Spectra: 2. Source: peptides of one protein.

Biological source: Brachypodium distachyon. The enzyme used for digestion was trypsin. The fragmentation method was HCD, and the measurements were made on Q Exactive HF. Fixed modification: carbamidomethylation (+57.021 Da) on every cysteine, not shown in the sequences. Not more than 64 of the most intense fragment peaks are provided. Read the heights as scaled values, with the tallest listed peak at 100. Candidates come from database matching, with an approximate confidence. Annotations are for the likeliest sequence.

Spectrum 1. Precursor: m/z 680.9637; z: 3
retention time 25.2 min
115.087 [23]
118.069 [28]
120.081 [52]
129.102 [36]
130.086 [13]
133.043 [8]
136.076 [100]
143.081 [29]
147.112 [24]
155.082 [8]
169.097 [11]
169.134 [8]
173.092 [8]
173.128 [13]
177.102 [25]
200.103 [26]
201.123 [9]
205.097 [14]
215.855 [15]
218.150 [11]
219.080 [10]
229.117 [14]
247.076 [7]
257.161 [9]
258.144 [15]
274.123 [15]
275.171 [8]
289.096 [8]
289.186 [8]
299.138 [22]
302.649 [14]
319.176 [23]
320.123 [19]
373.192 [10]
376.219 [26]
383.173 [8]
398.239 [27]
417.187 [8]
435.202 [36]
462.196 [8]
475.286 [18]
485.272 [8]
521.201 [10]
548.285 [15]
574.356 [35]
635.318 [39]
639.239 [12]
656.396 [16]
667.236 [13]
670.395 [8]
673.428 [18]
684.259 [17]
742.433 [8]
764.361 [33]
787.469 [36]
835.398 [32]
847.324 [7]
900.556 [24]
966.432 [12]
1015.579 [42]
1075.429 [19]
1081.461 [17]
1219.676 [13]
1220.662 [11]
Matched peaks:
147.112	y1 +K
275.171	y2 +Q
435.202	y3 +C
548.285	y4 +L
635.318	y5 +S
764.361	y6 +E
835.398	y7 +A
966.432	y8 +M
1081.461	y9 +D
684.259	b6
847.324	b7 +Y
1075.429	b9 +ID
129.102	y1-H2O
130.086	y1-NH3
257.161	y2-H2O
258.144	y2-NH3
667.236	b6-NH3
299.138	a2
133.043	imm(C(cam))
136.076	imm(Y)
Plausible peptides:
#1 YYGGNEYIDMAESLCQK [near certain]
Probably mixed in: AAGFDLNVVVSAAK/2 at m/z 681.38, with b2 143.081, b3 200.103, y2 218.150, y3 289.186, y4 376.219, b5 462.196, y5 475.286, y6 574.356, y8 787.469, y10 1015.579

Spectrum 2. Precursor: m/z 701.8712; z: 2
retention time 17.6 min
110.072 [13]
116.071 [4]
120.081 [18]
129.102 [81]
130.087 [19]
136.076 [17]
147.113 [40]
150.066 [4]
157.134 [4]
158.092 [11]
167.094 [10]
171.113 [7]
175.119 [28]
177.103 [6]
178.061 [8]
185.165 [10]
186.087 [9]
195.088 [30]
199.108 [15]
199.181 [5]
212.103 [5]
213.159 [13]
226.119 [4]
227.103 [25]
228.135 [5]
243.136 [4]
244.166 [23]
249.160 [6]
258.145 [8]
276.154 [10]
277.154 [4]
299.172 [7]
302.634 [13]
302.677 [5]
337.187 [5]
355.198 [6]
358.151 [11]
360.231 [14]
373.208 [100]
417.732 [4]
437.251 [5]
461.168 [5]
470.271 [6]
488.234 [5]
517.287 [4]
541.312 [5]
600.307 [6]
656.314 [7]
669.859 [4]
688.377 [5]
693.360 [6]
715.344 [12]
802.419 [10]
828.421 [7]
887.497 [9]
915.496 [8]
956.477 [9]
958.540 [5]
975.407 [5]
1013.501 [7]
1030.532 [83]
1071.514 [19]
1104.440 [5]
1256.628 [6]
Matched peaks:
147.113	y1 +K
276.154	y2 +E
373.208	y3 +P
488.234	y4 +D
470.271	b4
541.312	b5 +A
688.377	b6 +F
802.419	b7 +N
915.496	b8 +L
1030.532	b9 +D
1256.628	b11 +PE
129.102	y1-H2O
130.087	y1-NH3
258.145	y2-H2O
355.198	y3-H2O
1013.501	b9-NH3
693.360	parent-NH3++
120.081	imm(F)
Plausible peptides:
#1 RALEAFNLDPEK [near certain]

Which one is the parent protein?
Serine hydroxymethyltransferase (LOC100843106, I1GNI8).

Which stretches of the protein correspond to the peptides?
YYGGNEYIDMAESLCQK (107-123), RALEAFNLDPEK (124-135).

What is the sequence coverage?
29 of 514 residues; coverage 6%.